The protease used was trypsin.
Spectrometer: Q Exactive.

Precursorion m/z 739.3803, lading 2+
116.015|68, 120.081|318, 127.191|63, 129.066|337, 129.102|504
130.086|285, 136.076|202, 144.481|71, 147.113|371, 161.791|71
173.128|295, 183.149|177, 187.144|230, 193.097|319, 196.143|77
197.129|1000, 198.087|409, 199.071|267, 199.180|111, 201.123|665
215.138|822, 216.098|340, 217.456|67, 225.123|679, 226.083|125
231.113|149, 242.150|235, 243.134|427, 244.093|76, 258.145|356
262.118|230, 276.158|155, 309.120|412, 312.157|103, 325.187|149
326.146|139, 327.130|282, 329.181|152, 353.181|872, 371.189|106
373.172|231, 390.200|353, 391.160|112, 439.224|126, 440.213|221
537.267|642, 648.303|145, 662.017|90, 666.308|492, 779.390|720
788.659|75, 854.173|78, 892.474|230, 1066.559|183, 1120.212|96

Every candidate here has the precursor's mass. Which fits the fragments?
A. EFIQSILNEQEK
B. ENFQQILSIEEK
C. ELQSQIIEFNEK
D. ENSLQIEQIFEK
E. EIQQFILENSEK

C (ELQSQIIEFNEK). For the b and y ions, the match counts are 3 for A, 4 for B, 9 for C, 3 for D and 4 for E.

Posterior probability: 99%
Fragment matches:
  120.08 immonium F
  129.10 y1-H2O
  130.09 y1-NH3
  147.11 y1
  198.09 int(QS-H2O)
  215.14 a2
  216.10 int(QS)
  225.12 b2-H2O
  226.08 int(NE-H2O)
  242.15 int(LQ)
  243.13 b2
  244.09 int(NE)
  258.15 y2-H2O
  262.12 int(FN)
  276.16 y2
  329.18 int(LQS)
  353.18 b3-H2O
  371.19 b3
  373.17 y3-NH3
  390.20 y3
  391.16 int(EFN)
  440.21 b4-H2O
  537.27 y4
  648.30 y5-H2O
  666.31 y5
  779.39 y6
  892.47 y7